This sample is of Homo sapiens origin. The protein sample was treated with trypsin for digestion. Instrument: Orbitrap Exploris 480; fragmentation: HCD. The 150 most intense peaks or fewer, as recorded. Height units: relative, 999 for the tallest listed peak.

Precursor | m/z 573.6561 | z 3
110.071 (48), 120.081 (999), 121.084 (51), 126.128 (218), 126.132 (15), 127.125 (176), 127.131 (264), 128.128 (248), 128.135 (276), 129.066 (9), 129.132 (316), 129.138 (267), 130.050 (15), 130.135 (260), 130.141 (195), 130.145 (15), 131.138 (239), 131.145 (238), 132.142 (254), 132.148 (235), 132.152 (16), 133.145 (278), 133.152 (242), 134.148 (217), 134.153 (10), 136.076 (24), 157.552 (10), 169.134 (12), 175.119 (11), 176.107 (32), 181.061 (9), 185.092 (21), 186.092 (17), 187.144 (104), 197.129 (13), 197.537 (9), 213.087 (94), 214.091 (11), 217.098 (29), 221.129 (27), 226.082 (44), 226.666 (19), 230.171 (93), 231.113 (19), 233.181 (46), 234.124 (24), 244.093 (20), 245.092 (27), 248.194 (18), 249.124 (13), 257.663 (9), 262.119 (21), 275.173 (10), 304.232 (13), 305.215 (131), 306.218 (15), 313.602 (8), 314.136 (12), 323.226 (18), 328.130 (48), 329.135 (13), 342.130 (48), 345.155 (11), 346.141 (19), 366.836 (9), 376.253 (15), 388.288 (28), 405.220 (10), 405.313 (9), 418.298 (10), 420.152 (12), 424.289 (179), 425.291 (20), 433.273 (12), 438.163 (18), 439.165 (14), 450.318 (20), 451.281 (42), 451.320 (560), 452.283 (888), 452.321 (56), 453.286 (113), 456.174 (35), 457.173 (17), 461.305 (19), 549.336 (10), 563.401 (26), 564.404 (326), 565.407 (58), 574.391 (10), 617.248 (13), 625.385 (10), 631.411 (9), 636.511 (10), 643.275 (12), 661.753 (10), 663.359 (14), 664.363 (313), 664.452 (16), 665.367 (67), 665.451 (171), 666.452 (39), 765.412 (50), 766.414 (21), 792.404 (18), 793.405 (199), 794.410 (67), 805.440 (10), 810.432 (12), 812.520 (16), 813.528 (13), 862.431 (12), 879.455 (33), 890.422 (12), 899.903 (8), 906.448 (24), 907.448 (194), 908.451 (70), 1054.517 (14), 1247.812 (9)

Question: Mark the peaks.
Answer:
mz,ion
451.320,y1
564.404,y2
665.451,y3
812.520,y4
452.283,b1
549.336,b2
664.363,b3
793.405,b4
907.448,b5
1054.517,b6
890.422,b5-17
424.289,a1
765.412,a4
879.455,a5
185.092,internal PD-28
213.087,internal PD
221.129,internal FT-28
226.082,internal EN-18
231.113,internal FT-18
234.124,internal NF-28
244.093,internal EN
249.124,internal FT
262.119,internal NF
342.130,internal PDE
456.174,internal PDEN
120.081,imm F
305.215,whole tag
126.128,tag reporter
126.132,tag reporter
127.125,tag reporter
127.131,tag reporter
128.128,tag reporter
128.135,tag reporter
129.132,tag reporter
129.138,tag reporter
130.135,tag reporter
130.141,tag reporter
130.145,tag reporter
131.138,tag reporter
131.145,tag reporter
132.142,tag reporter
132.148,tag reporter
132.152,tag reporter
133.145,tag reporter
133.152,tag reporter
134.148,tag reporter
134.153,tag reporter
121.084,imm F 13C
214.091,internal PD 13C
306.218,whole tag 13C
425.291,a1 13C
452.321,y1 13C
453.286,b1 13C
457.173,internal PDEN 13C
565.407,y2 13C
665.367,b3 13C
666.452,y3 13C
766.414,a4 13C
794.410,b4 13C
813.528,y4 13C
908.451,b5 13C

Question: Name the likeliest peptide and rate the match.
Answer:
- [TMTpro]-FPDENFTLK[TMTpro]: 99%

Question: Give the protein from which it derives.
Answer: Peptidyl-prolyl cis-trans isomerase F, mitochondrial (PPIF, P30405), residues 125 to 133.

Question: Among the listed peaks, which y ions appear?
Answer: y1, y2, y3 and y4.

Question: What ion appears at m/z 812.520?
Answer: The ion observed at m/z 812.520 is y4. It represents the last 4 residues (FTLK), charge 1+.

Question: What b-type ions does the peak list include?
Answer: b1, b2, b3, b4, b5 and b6.